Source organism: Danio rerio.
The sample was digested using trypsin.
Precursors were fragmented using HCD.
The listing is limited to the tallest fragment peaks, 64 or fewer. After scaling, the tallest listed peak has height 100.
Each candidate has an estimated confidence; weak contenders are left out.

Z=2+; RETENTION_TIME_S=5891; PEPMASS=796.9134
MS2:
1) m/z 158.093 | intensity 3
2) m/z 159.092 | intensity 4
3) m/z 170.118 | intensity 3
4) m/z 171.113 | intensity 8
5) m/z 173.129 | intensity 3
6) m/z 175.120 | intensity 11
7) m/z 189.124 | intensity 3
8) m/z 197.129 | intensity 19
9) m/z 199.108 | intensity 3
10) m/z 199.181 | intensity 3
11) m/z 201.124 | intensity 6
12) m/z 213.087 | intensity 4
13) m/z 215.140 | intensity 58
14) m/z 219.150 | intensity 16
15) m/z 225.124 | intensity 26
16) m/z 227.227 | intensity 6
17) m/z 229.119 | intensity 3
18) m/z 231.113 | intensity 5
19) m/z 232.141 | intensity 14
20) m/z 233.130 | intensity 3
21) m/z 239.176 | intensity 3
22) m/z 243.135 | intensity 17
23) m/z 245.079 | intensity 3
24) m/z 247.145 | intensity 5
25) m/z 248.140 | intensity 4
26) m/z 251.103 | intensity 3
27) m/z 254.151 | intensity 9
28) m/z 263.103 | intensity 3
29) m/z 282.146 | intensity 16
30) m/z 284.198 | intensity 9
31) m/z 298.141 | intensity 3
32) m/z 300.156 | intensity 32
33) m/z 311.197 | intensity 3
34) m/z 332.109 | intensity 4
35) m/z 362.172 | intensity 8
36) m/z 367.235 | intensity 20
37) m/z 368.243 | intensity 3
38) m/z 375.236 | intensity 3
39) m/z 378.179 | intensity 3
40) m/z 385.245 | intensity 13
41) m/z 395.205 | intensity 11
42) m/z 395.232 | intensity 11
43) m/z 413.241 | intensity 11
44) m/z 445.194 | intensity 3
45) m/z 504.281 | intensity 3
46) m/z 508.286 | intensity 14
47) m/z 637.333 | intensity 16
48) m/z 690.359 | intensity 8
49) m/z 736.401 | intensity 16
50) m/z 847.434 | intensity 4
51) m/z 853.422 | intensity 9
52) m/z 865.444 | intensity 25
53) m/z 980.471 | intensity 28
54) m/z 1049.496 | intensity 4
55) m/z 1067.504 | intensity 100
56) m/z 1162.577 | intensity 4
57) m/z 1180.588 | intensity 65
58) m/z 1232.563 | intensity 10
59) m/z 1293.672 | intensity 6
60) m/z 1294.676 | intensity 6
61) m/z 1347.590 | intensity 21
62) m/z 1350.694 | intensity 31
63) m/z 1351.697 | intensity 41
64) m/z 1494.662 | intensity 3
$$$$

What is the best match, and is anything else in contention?
EIGLLSDEVELYGR (near certain)

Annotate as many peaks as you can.
y1-NH3 158.093; int. IG 171.113; int. LS-CO 173.129; y1 175.120; int. LS 201.124; a2 215.140; b2-H2O 225.124; int. EV 229.119; y2 232.141; b2 243.135; int. DE 245.079; b3-H2O 282.146; int. IGL 284.198; b3 300.156; int. SDE 332.109; y3-NH3 378.179; a4 385.245; y3 395.205; b4-H2O 395.232; b4 413.241; int. LSDE 445.194; y4 508.286; y5 637.333; y6 736.401; y7-H2O 847.434; y7 865.444; y8 980.471; y9-H2O 1049.496; y9 1067.504; y10-H2O 1162.577; y10 1180.588; y11 1293.672; y11 13C 1294.676; y12 1350.694; y12 13C 1351.697
Probably co-isolated: VFDYSEYWEVTR (2+), giving b2 247.145; b3 362.172; y3 375.236; y4 504.281; y5 690.359; y6 853.422; y9 1232.563; y10 1347.590; y11 1494.662